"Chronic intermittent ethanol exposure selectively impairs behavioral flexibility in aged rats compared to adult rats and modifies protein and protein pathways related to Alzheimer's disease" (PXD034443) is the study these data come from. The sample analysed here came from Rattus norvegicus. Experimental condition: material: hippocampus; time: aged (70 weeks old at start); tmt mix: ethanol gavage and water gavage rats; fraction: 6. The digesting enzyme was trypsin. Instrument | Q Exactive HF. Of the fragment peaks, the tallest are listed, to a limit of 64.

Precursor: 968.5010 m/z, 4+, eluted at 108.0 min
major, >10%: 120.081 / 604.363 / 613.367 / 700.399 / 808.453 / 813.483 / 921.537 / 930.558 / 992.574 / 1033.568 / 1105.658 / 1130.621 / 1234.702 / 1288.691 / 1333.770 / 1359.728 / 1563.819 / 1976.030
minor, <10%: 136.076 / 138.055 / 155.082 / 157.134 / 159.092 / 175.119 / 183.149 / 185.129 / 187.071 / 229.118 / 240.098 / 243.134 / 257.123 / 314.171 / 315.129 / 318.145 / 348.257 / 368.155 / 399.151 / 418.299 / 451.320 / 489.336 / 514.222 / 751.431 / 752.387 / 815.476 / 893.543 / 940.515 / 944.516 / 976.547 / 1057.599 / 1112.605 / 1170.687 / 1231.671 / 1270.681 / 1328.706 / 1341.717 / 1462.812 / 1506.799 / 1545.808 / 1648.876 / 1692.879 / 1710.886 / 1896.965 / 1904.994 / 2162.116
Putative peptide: (+304.21)-LADFGLAIEVQGEQQAWFGFAGTPGYLSPEVLR
Match probability: 90%
Modifications: a TMTpro tag on the N-terminus; Molecular formula: C174[13C]7H269N41[15N]2O51; Mass error: -5.3 ppm; Backbone bonds with an ion: 24 of 32; From protein: Calcium/calmodulin-dependent protein kinase type II subunit gamma (Camk2g, P11730); Protein positions: 155-187; Protein's organism: Rattus norvegicus
Ion assignments: y1 (175.119) | y5 (613.367) | y6 (700.399) | y7 (813.483) | y8 (976.547) | y9 (1033.568) | y10 (1130.621) | y11 (1231.671) | y12 (1288.691) | y13 (1359.728) | y14 (1506.799) | y15 (1563.819) | y16 (1710.886) | y17 (1896.965) | b1 (418.299) | b2 (489.336) | b3 (604.363) | b4 (751.431) | b5 (808.453) | b6 (921.537) | b7 (992.574) | b8 (1105.658) | b9 (1234.702) | b10 (1333.770) | y10-H2O (1112.605) | y12-H2O (1270.681) | y13-H2O (1341.717) | y15-H2O (1545.808) | y16-H2O (1692.879) | a6 (893.543) | internal-PG (155.082) | internal-LA-CO (157.134) | internal-LA (185.129) | internal-AD (187.071) | internal-EV (229.118) | internal-IE (243.134) | internal-QQ (257.123) | internal-AIE (314.171) | internal-QGE (315.129) | internal-PGY (318.145) | imm(F) (120.081) | imm(Y) (136.076) | imm(W) (159.092)